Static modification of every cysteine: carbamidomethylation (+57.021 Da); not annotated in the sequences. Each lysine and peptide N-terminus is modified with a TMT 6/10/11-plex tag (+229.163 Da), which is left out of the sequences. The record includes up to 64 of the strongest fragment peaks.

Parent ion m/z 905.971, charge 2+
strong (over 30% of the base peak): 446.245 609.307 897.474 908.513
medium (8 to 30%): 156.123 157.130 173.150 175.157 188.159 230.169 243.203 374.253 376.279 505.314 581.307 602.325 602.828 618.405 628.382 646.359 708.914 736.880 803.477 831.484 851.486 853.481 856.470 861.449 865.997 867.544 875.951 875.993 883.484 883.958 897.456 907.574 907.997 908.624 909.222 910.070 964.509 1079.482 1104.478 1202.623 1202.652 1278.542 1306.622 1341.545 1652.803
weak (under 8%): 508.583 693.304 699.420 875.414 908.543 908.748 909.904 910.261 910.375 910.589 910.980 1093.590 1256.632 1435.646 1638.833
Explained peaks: {"y1+": 376.279, "y2+": 505.314, "y3+": 618.405, "y5+": 803.477, "y9+": 1202.652, "b2+": 446.245, "b3+": 609.307, "b10+": 1306.622, "b11+": 1435.646, "b8-H2O+": 1104.478, "a3+": 581.307, "precursor-NH3++": 897.456, "cleaved tag": 230.169}
Candidate sequences:
1. TDYPAACNAIEK (prob. 0.99)
Modifications: only the fixed ones | Formula: C73[13C]8H129N17[15N]2O25S | Intensity explained: 31% | Order not fixed by the main ion series: T1-D2, P4-C7, N8-A9

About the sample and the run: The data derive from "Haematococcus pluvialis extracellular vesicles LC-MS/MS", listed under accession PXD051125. Recorded for this sample: organism: Haematococcus pluvialis; material: extracellular vesicles from culture medium; treatment: high light (350 µmol/m2/s) and sodium acetate (45 mM) stress; extract: exosome protein extraction kit, tryptic peptides; method: TMT labelling, HPLC fractionation, LC-MS/MS. Digestion protease: trypsin.